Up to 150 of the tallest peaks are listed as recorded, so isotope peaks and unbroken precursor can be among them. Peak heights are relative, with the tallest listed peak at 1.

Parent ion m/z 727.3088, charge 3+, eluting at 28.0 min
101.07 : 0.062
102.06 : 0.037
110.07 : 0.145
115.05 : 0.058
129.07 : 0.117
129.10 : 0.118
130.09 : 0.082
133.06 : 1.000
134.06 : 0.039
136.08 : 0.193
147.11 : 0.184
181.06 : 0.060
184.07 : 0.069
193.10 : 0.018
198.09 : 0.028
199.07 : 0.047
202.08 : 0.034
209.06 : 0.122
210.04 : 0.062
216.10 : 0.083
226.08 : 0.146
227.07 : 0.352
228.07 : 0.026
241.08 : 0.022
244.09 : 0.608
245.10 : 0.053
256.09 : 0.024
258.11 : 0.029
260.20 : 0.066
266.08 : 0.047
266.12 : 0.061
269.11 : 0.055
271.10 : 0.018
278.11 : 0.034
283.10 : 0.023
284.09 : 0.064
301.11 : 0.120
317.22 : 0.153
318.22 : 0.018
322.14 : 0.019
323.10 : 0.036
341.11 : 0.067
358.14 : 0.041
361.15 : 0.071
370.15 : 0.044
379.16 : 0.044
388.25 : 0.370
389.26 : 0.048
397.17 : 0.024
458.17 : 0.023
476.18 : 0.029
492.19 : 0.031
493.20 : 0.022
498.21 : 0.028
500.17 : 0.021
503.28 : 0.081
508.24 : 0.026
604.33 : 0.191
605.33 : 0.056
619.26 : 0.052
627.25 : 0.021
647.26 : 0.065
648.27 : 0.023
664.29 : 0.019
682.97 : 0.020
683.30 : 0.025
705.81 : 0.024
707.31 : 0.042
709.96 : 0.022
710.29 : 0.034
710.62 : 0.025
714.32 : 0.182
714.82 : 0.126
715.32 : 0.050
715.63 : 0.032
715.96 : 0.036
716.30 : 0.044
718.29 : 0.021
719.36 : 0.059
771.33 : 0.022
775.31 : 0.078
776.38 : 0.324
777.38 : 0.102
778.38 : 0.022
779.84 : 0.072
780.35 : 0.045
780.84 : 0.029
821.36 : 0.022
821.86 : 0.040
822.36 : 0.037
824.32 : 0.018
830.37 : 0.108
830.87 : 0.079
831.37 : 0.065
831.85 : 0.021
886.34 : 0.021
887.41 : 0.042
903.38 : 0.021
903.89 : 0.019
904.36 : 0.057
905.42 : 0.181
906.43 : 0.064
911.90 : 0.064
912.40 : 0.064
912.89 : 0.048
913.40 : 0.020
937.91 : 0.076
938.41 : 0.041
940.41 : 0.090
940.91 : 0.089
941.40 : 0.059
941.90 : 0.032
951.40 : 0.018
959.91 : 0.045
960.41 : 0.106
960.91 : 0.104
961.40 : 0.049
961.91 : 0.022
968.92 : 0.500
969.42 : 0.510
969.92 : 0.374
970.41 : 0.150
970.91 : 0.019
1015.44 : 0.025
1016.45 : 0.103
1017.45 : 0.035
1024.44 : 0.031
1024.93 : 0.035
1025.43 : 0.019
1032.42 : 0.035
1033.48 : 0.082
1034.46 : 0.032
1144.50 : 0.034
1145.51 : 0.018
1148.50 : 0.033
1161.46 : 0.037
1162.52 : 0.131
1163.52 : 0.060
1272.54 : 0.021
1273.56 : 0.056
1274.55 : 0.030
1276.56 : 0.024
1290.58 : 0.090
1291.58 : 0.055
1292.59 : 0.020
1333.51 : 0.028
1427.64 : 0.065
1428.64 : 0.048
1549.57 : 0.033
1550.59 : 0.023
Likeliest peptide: unidentified
Neutral mass: 2178.905 Da

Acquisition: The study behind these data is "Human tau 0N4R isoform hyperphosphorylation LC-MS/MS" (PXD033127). The sample derives from Homo sapiens. Enzymatic digestion was performed using trypsin. Run on Q Exactive.